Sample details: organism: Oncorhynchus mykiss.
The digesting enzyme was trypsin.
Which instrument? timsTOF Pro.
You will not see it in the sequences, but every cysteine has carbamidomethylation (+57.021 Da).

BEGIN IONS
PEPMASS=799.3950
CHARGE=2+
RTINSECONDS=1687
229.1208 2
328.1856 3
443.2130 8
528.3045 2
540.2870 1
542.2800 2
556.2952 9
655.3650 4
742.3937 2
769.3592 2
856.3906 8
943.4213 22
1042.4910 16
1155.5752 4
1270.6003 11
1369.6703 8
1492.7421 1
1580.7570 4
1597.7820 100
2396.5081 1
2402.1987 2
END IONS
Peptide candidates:
1. DIVDIVSSNDEHVR	0.99
Calculated monoisotopic mass: 1596.7744 Da
Precursor error: +0.7 ppm
Share of listed intensity explained: 95%
Bond coverage: 8 of 13
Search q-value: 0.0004
Observed mass: 1596.775 Da
Stretches of unproven order: D1-I2, N9-D10, E11-R14
Explained peaks: precursor+ (1597.7820) | y8+ (943.4213) | y9+ (1042.4910) | y11+ (1270.6003) | b5+ (556.2952) | b4+ (443.2130) | y12+ (1369.6703) | y7+ (856.3906) | y10+ (1155.5752) | b6+ (655.3650) | b3+ (328.1856) | y6+ (769.3592) | a5+ (528.3045) | b2+ (229.1208) | b7+ (742.3937) | y4+ (540.2870)